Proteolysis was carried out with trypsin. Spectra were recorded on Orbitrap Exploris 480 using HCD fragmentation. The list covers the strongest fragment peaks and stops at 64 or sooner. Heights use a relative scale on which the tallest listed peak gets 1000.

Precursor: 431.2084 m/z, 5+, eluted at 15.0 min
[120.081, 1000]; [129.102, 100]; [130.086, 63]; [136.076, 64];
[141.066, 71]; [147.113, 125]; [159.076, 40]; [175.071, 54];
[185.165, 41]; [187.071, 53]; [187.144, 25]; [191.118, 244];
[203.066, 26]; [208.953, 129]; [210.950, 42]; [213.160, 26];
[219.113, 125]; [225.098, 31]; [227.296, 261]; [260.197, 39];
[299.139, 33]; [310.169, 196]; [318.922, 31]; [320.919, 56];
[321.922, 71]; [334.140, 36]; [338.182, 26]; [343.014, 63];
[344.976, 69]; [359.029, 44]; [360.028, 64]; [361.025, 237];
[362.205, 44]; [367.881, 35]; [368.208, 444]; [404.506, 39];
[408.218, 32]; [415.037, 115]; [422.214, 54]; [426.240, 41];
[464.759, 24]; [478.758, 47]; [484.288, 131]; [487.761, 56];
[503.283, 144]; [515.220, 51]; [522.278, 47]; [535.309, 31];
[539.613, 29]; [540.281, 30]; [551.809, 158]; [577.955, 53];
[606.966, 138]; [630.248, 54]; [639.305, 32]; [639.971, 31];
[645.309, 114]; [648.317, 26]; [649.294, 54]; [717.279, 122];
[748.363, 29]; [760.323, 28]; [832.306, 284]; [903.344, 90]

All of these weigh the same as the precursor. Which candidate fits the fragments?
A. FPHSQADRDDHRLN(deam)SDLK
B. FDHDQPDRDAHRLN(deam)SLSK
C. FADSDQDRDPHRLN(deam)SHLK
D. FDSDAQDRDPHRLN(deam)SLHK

C fits best.

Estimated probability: 0.95
Annotated peaks: {"y1": 147.11, "y2": 260.20, "y4": 484.29, "y8²⁺": 503.28, "y9²⁺": 551.81, "y9³⁺": 368.21, "y13³⁺": 539.61, "y14³⁺": 577.96, "y15³⁺": 606.97, "y16³⁺": 645.31, "b2": 219.11, "b3": 334.14, "y1-H2O": 129.10, "y1-NH3": 130.09, "y7-NH3²⁺": 426.24, "a2": 191.12, "int(AD-CO)": 159.08, "int(DS-CO)": 175.07, "int(AD)": 187.07, "int(DS)": 203.07, "int(SH)": 225.10, "int(SHL)": 338.18, "int(DQDR)": 515.22, "int(HRLN(deam))": 522.28, "imm F": 120.08}